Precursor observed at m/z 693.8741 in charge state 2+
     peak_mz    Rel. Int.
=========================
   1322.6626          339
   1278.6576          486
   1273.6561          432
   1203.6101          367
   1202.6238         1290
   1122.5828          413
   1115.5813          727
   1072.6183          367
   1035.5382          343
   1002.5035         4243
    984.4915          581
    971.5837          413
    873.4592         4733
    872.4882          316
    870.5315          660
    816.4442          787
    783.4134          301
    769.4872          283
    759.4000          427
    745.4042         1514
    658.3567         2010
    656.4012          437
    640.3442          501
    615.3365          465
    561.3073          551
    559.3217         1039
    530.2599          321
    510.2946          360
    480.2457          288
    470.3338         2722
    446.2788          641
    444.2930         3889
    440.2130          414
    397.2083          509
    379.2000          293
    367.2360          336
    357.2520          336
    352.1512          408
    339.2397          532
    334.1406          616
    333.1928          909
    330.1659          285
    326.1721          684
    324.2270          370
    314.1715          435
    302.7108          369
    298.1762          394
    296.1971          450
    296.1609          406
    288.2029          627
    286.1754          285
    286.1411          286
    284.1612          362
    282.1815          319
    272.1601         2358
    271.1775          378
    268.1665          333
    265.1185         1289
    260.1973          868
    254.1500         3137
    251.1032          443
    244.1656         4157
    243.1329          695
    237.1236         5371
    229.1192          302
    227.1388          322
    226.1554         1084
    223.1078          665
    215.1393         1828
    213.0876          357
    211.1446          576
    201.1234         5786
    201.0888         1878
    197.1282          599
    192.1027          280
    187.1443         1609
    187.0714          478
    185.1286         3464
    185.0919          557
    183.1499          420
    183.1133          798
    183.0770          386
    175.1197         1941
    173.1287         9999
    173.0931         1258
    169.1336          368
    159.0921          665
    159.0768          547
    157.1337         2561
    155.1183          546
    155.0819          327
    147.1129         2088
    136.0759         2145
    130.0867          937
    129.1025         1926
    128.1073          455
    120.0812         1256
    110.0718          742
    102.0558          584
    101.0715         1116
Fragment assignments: 175.1197 y1 +R, 288.2029 y2 +I, 444.2930 y4 +GV, 559.3217 y5 +D, 745.4042 y6 +W, 816.4442 y7 +A, 873.4592 y8 +G, 1002.5035 y9 +E, 1115.5813 y10 +I, 1202.6238 y11 +S, 1273.6561 y12 +A, 185.1286 b2 +LA, 272.1601 b3 +S, 271.1775 y2-NH3, 984.4915 y9-H2O, 254.1500 b3-H2O, 367.2360 b4-H2O, 157.1337 a2, 244.1656 a3, 330.1659 int(SIE), 102.0558 Imm-E, 159.0921 Imm-W
Best candidate: LASIEGAWDGVIR (0.99)
Modifications: none
Calculated mass: 1385.7303 Da
Explained intensity: 36%
Cleavages seen: 11 of 12
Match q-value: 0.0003
Source protein: PH domain-containing protein (obr-3, Q8MPR9)
Protein positions: 530-542
Taxon: Caenorhabditis elegans
Precursor neutral mass: 1385.734 Da
Residues the ladder does not order: G10-V11
Likely co-fragmented peptide: TYSYLTPDLWK [z=2] - 147.1129 y1, 265.1185 b2, 333.1928 y2, 352.1512 b3, 446.2788 y3, 561.3073 y4, 658.3567 y5, 759.4000 y6, 872.4882 y7, 1122.5828 y9

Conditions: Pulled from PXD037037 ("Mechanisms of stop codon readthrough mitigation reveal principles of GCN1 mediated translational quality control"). Organisms in this study: Caenorhabditis elegans and Homo sapiens. Proteolysis was carried out with trypsin. Precursors were fragmented using HCD; instrument: Q Exactive HF.